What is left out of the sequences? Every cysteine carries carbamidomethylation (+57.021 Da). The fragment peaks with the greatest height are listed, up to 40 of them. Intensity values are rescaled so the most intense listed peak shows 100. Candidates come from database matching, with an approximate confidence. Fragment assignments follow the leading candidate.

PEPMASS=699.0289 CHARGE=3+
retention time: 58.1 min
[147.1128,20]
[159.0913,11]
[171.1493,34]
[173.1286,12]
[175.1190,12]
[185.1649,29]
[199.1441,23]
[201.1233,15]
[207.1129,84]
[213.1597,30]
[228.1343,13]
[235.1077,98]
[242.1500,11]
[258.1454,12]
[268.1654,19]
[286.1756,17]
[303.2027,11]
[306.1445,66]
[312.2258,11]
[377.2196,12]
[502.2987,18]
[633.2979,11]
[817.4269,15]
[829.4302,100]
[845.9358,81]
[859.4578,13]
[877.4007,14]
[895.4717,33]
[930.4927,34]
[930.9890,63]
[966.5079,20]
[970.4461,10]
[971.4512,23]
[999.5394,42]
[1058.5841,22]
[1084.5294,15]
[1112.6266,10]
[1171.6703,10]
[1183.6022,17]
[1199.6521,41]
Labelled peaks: y_1 +K at 147.1128, y_3 +GV at 303.2027, y_5 +AQ at 502.2987, y_8 +ELD at 859.4578, y_9 +A at 930.4927, y_10 +K at 1058.5841, y_11 +L at 1171.6703, y_15 2+ at 817.4269, y_16 2+ +G at 845.9358, y_17 2+ +V at 895.4717, y_18 2+ +A at 930.9890, y_19 2+ +A at 966.5079, b_2 +YA at 235.1077, b_3 +A at 306.1445, y_3-NH3 at 286.1756, a_2 at 207.1129, int(AVG) at 228.1343, int(AAV) at 242.1500
Interpretation: YAAVGFDEALKAELDAQGVK (very high, 99%)
Theoretical neutral mass: 2094.0633 Da
Mass error: +0.7 ppm
Protein: Uncharacterized protein (PSYICH_LOCUS14317, A0A9P0GLI4)
Location: 205-224
Stretches of unproven order: F6-A9, E13-D15, A16-Q17, G18-V19

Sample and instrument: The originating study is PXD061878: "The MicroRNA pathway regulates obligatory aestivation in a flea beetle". The sample derives from Psylliodes chrysocephalus. Sample details: material: whole body, adult females (pool of 4). Protease used: trypsin. Spectra were recorded on Q Exactive using HCD fragmentation.